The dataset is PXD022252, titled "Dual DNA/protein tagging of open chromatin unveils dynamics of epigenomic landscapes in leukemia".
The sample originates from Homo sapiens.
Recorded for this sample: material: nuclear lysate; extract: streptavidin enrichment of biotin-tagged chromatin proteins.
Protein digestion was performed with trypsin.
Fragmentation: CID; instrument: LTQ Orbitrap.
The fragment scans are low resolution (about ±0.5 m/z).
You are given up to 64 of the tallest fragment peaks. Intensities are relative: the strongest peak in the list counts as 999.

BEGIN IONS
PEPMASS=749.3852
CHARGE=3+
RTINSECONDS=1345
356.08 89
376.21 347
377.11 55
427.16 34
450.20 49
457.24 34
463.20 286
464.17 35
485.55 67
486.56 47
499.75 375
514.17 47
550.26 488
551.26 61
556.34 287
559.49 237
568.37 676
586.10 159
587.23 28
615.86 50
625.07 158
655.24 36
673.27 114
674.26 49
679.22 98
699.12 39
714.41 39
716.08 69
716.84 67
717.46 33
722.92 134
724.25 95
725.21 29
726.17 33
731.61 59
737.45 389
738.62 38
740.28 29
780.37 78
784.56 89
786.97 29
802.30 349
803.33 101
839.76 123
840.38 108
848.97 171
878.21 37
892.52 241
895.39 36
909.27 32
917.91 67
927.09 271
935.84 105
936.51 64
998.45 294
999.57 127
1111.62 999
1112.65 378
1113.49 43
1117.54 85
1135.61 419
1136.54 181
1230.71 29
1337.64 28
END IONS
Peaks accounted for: 376.21 y1 +K[TMT6plex], 463.20 y2 +S, 550.26 y3 +S, 679.22 y4 +E, 780.37 y5 +T, 909.27 y6 +E, 1135.61 y8 +PE, 568.37 y8^2+, 625.07 y9^2+ +L, 722.92 y11^2+ +PV, 786.97 y12^2+ +Q, 802.30 b5, 998.45 b7 +PV, 499.75 b7^2+, 1111.62 b8 +L, 556.34 b8^2+, 1337.64 b10 +PE, 784.56 b12^2+ +ET, 848.97 b13^2+ +E, 892.52 b14^2+ +S, 935.84 b15^2+ +S, 1117.54 y8-18, 615.86 y9-18^2+, 839.76 b13-18^2+, 927.09 b15-18^2+, 377.11 y1 isotope, 464.17 y2 isotope, 551.26 y3 isotope, 803.33 b5 isotope, 999.57 b7 isotope, 1112.65 b8 isotope, 1136.54 y8 isotope
Potential peptides:
- [TMT6plex]-EGEEQPVLPEETESSK[TMT6plex]: 0.99
PTMs: a TMT 6/10/11-plex tag on the N-terminus and a TMT 6/10/11-plex tag on K16
Theoretical neutral mass: 2245.1367 Da
Precursor error: -1.3 ppm
Bonds covered: 10 of 15
Source protein: E3 ubiquitin-protein ligase UBR5 (UBR5, O95071)
Protein positions: 2121-2136
Organism: Homo sapiens